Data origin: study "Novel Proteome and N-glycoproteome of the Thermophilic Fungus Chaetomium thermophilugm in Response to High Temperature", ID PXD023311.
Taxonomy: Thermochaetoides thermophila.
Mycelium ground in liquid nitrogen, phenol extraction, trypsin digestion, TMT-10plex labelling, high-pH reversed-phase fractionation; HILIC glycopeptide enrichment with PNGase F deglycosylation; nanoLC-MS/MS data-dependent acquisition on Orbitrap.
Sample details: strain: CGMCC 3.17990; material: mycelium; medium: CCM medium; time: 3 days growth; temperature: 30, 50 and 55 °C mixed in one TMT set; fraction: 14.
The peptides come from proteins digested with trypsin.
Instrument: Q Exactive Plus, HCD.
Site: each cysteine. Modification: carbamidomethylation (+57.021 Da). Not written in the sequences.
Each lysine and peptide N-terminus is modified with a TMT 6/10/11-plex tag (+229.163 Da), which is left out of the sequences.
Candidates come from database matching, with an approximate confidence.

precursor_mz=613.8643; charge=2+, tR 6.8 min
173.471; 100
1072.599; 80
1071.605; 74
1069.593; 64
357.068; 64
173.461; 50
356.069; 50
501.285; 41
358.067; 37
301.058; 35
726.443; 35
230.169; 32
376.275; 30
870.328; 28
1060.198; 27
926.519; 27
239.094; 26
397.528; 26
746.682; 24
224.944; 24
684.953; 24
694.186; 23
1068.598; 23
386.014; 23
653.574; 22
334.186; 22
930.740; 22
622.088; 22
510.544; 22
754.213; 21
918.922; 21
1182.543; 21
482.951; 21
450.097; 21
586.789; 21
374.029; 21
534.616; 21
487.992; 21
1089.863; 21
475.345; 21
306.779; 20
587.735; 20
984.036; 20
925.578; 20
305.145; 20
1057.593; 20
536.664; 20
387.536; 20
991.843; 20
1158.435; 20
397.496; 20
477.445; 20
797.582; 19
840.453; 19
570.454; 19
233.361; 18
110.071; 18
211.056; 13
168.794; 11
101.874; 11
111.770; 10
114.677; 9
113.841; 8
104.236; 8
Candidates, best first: {"AAEHNVK": 0.90}
Monoisotopic mass: 1225.7185 Da
Precursor error: -3.6 ppm
Bond coverage: 4 of 6
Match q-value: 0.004
Taxon: Chaetomium thermophilum
Fragment ions: y1+ at 376.275 | y2+ at 475.345 | y4+ at 726.443 | y6+ at 926.519 | b3+ at 501.285 | imm H at 110.071 | whole tag at 230.169